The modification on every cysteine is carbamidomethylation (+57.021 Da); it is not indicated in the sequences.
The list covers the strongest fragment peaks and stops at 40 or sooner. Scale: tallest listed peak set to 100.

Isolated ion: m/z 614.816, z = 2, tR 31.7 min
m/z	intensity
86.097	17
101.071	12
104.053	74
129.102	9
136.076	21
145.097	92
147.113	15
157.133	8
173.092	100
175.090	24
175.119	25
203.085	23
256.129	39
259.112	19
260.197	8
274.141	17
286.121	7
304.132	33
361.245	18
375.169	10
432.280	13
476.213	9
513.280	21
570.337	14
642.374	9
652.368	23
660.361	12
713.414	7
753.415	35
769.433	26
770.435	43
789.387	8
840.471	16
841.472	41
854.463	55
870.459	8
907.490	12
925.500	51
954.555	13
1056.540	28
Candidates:
- TAMATTGYATLK	near certain, 99%
Modified residues: none; Molecular formula: C53H89N13O18S; Share of listed intensity explained: 67%; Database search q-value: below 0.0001; Source protein: Inosine-5'-monophosphate dehydrogenase (FRAAL1140, Q0RRL4); Residues: 352-363; Neutral mass: 1227.617 Da
Peak annotations:
m/z 173.092: b2
m/z 145.097: a2
m/z 104.053: immonium M
m/z 854.463: y8
m/z 925.500: y9
m/z 753.415: y7
m/z 304.132: b3
m/z 1056.540: y10
m/z 175.090: internal-AM-CO
m/z 203.085: internal-AM
m/z 652.368: y6
m/z 136.076: immonium Y
m/z 361.245: y3
m/z 86.097: immonium L/I
m/z 147.113: y1
m/z 432.280: y4
m/z 907.490: y9-H2O
m/z 375.169: b4
m/z 129.102: y1-H2O
m/z 476.213: b5
m/z 260.197: y2
m/z 286.121: b3-H2O
Looks chimeric with: SSVLAGAAPQAVR [z=2] - y1 175.119, b3 274.141, y5 570.337, y8 769.433, y9 840.471

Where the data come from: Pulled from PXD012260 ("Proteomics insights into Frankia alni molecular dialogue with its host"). Taxonomy: Frankia alni ACN14a. Peptides were generated by digestion with trypsin. Instrument used: Q Exactive.